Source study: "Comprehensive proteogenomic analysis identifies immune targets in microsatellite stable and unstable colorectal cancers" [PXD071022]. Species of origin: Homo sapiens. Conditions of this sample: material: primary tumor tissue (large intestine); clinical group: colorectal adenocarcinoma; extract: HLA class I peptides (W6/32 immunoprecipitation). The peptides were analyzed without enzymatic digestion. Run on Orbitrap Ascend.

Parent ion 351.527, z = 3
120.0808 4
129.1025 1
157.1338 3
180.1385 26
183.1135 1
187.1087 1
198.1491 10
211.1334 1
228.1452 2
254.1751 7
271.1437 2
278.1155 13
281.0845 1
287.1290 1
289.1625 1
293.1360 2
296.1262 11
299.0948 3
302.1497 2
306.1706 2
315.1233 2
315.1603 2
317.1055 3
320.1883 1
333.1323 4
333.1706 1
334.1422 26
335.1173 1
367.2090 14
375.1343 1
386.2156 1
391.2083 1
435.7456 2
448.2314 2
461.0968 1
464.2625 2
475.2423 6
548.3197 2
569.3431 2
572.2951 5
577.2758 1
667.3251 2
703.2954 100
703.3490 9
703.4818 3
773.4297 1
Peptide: RAYGGPRYL (90%)
PTMs: none
Elemental formula: C48H73N15O12
Calculated monoisotopic mass: 1051.5563 Da
Intensity explained: 2%
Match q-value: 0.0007
Protein match: Inositol 1,4,5-trisphosphate receptor-interacting protein-like 2 (ITPRIPL2, Q3MIP1)
Position in protein: 508-516
Organism: Homo sapiens
Precursor neutral mass: 1051.559 Da
Order taken from the database: R1-A2, P6-L9
Peak identities: 228.15 b2, 391.21 b3, 448.23 b4, 548.32 y4